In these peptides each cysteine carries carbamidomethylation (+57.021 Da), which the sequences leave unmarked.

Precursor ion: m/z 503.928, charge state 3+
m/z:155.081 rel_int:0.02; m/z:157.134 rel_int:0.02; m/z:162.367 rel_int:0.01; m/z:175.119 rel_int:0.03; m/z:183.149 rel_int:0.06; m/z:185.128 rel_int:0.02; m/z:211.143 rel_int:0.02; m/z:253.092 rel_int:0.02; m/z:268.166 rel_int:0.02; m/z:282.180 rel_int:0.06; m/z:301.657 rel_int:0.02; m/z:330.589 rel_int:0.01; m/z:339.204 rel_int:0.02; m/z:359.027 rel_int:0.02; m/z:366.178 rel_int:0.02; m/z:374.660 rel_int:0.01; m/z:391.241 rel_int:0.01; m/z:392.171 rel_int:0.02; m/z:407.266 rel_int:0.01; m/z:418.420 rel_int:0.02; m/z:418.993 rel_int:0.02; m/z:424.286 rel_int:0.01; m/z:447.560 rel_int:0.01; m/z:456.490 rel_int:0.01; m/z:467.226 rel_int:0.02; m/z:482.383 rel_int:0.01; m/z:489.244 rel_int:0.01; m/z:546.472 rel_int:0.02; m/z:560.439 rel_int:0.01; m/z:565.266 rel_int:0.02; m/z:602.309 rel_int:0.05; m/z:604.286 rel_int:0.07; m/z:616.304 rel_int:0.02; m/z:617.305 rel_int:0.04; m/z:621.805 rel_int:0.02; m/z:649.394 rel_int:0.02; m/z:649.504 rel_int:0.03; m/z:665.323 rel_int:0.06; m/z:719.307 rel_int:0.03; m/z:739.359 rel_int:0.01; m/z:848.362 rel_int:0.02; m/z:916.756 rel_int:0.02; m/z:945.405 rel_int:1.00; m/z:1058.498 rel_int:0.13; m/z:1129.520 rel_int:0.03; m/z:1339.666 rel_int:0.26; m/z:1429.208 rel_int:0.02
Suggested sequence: IGPLALPEDHYER
Estimated confidence: 99%
Also possible: -
PTMs: none
Matched intensity: 78%
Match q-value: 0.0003
Measured neutral mass: 1508.762 Da
Peak assignments:
y7 945.405
y11 1339.666
y8 1058.498
y4 604.286
internal PL-CO 183.149
internal PLA 282.180
y1 175.119
y9 1129.520
y5 719.307
y9^2 565.266
internal LA 185.128
y6 848.362
b3 268.166
internal DH 253.092
internal GP 155.081
internal LA-CO 157.134
internal GPLA 339.204
internal PL 211.143
y3 467.226
y10^2 621.805

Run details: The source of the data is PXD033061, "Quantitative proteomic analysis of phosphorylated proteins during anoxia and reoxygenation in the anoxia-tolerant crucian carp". organism=Carassius carassius. Brain tissue lysed, acetone-precipitated, reduced, alkylated and trypsin-digested; phosphopeptides enriched on TiO2; nano-LC C18 50 cm, 180 min gradient; Q Exactive data-dependent top-10 HCD, label-free quantitation. Recorded for this sample: material: brain; extract: phosphopeptides (TiO2 enrichment). Digestion protease: trypsin. Source instrument: Q Exactive.